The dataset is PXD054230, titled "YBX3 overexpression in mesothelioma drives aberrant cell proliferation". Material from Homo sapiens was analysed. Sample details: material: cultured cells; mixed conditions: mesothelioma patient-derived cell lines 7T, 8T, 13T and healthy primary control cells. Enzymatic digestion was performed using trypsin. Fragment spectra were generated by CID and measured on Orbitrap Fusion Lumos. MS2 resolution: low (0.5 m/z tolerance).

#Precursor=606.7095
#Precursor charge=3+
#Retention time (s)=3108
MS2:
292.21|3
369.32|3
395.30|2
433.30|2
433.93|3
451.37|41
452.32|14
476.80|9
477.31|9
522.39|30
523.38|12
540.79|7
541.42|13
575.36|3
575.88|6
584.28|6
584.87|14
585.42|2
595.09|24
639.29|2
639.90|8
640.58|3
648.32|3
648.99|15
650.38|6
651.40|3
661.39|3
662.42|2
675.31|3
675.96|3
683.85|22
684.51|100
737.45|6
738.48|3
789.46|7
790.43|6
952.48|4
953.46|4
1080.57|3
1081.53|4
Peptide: [+304.2071]-K[+304.2071]IETSAEK[+304.2071] (confidence 90%)
Mods: a TMTpro tag on the N-terminus, a TMTpro tag on K1 and a TMTpro tag on K8
Formula: C62[13C]21H143N13[15N]6O24
Precursor mass error: -0.7 ppm
Matched intensity: 51%
Source protein: Tetratricopeptide repeat protein 14 (TTC14, Q96N46)
Position in protein: 450-457
Organism: Homo sapiens
Stretches of unproven order: I2-T4, A6-E7
Matched peaks: 684.51 = b7^2+, 451.37 = y1, 584.87 = b5^2+, 452.32 = y1 13C, 541.42 = y7^2+, 540.79 = b4^2+, 737.45 = b1, 1081.53 = y7, 369.32 = b1^2+, 575.36 = b5-H2O^2+, 1080.57 = b4, 433.30 = y1-H2O